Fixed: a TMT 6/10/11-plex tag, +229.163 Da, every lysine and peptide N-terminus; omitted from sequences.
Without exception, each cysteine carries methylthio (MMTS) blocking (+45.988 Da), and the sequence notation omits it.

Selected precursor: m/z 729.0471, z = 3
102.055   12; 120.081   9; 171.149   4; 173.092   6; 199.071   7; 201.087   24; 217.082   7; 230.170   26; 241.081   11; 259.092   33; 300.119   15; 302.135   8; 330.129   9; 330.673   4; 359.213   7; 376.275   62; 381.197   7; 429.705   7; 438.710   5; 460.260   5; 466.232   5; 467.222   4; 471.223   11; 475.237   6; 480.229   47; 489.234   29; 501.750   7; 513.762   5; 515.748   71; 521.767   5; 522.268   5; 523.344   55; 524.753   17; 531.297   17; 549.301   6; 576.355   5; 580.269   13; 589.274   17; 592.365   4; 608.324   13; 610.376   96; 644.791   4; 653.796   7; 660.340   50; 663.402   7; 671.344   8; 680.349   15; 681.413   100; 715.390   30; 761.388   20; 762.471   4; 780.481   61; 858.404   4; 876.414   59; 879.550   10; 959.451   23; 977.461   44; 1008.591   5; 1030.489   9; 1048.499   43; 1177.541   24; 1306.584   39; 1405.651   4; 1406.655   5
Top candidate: ETAETDTAEQ(+0.98)VVASFK [secure, 99%]
Molecular formula: C89[13C]8H155N19[15N]2O35
Theoretical neutral mass: 2184.1204 Da
Error: -0.4 ppm
Share of listed intensity explained: 71%
Bond coverage: 15 of 15
Protein: Alpha-actinin-3 (Actn3, O88990)
Precursor neutral mass: 2184.119 Da
Interpreted peaks: immonium E at 102.055 | immonium F at 120.081 | internal TA at 173.092 | internal TD-H2O at 199.071 | internal AE at 201.087 | internal TD at 217.082 | cleaved tag at 230.170 | internal EQ(+0.98)-H2O at 241.081 | internal EQ(+0.98) at 259.092 | internal TAE at 302.135 | internal AEQ(+0.98) at 330.129 | b(1) at 359.213 | y(1) at 376.275 | b(2) at 460.260 | y(2) at 523.344 | b(3) at 531.297 | y(3)-H2O at 592.365 | y(3) at 610.376 | b(4) at 660.340 | y(4)-H2O at 663.402 | y(4) at 681.413 | b(5) at 761.388 | y(5)-H2O at 762.471 | y(5) at 780.481 | b(6)-H2O at 858.404 | b(6) at 876.414 | y(6) at 879.550 | b(7)-H2O at 959.451 | b(7) at 977.461 | y(7) at 1008.591 | b(8)-H2O at 1030.489 | b(8) at 1048.499 | b(9) at 1177.541 | b(10) at 1306.584 | b(11) at 1405.651 | b(11) 13C at 1406.655

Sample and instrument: organism=Mus musculus. The sample: strain: C57BL/6J; material: quadriceps muscle; extract: TiO2 phosphopeptide enrichment (acetyl-lysine flow-through); sex: female; mixed groups: young, aged, aged + Corylin, pooled reference. Enzymatic digestion was performed using trypsin. Data were collected on Orbitrap Fusion Lumos.